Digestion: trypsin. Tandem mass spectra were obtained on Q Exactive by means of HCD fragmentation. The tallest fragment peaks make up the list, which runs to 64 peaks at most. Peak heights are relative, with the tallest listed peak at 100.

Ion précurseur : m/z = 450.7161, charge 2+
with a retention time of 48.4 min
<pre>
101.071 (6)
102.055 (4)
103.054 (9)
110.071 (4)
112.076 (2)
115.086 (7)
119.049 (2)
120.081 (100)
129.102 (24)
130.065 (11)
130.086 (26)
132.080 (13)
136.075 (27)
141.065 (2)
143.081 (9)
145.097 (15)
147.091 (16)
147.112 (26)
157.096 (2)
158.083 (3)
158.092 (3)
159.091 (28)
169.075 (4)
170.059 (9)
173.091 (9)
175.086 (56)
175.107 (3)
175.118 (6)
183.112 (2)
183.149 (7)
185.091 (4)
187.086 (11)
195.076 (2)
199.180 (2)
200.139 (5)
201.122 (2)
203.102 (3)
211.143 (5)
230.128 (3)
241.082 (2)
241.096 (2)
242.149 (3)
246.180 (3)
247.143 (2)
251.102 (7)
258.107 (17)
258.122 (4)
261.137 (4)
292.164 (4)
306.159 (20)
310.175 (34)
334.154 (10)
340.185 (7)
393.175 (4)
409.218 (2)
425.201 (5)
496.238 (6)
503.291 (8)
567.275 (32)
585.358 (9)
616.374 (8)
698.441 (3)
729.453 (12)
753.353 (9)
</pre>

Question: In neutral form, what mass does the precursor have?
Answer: In daltons, 899.418, from (m/z − 1.00728) × 2.

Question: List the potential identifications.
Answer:
1) FWAADYK [99%]

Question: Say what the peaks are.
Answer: y1 +K at 147.112, y2 +Y at 310.175, y3 +D at 425.201, y4 +A at 496.238, y5 +A at 567.275, y6 +W at 753.353, b2 +FW at 334.154, y1-18 at 129.102, y1-17 at 130.086, y2-18 at 292.164, a2 at 306.159, internal AA-28 at 115.086, internal AA at 143.081, internal WA-28 at 230.128, internal AAD at 258.107, internal WA at 258.122, F immonium at 120.081, Y immonium at 136.075, W immonium at 159.091

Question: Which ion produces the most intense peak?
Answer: The identity of the m/z 120.081 peak is F immonium: the immonium ion of phenylalanine.

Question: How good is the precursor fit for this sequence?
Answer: That is an error of -0.1 ppm, since the calculated m/z is 450.7162.